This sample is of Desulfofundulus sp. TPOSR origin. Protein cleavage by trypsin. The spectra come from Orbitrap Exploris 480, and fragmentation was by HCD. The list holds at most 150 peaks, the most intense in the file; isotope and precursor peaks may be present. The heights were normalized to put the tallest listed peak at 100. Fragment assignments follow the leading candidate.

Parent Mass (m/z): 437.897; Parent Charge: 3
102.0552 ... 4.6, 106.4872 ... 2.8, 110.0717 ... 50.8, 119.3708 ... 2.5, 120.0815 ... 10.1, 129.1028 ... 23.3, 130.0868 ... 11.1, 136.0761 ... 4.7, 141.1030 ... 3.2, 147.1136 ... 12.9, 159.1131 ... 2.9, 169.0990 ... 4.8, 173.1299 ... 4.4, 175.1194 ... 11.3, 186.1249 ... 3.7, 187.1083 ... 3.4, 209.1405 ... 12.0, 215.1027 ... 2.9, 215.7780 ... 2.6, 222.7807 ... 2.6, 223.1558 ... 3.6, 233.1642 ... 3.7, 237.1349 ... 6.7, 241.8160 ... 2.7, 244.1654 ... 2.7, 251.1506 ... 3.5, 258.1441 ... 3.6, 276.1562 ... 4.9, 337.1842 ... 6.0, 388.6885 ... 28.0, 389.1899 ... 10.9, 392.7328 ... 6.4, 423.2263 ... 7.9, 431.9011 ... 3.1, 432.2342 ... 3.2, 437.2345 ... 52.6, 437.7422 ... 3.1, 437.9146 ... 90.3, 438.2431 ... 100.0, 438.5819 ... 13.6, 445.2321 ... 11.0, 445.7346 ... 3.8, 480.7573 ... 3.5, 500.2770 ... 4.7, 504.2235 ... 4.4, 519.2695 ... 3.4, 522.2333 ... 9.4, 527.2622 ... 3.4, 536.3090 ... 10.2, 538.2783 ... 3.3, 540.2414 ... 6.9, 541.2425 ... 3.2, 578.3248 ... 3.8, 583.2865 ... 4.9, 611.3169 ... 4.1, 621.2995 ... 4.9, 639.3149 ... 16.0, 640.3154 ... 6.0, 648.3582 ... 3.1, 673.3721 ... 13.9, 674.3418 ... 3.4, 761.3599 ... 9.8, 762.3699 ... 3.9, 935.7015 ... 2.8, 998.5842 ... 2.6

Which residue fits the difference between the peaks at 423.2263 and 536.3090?
The gap equals 113.0827 and corresponds to leucine or isoleucine (L/I), which has a residue mass of 113.0841.

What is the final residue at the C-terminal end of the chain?
Lysine (K)

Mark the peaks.
y1 +K 147.1136; y2 +E 276.1562; y3 +F 423.2263; y4 +L 536.3090; y5 +H 673.3721; y5++ 337.1842; y8++ +STV 480.7573; y9++ +D 538.2783; b2 +HV 237.1349; b5 +DST 540.2414; b6 +V 639.3149; b7++ +H 388.6885; b8++ +L 445.2321; b10++ +FE 583.2865; y1-H2O 129.1028; y1-NH3 130.0868; y2-H2O 258.1441; b5-H2O 522.2333; b6-H2O 621.2995; a2 209.1405; a6 611.3169; internal-VD-CO 187.1083; internal-VD 215.1027; internal-HL-CO 223.1558; internal-HL 251.1506; internal-HLFE 527.2622; E immonium 102.0552; H immonium 110.0717; F immonium 120.0815; b7++ isotope 389.1899; b8++ isotope 445.7346; b5 isotope 541.2425; b6 isotope 640.3154

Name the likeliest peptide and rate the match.
HVDSTVHLFEK
Confidence: 0.99

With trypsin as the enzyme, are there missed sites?
No missed cleavages.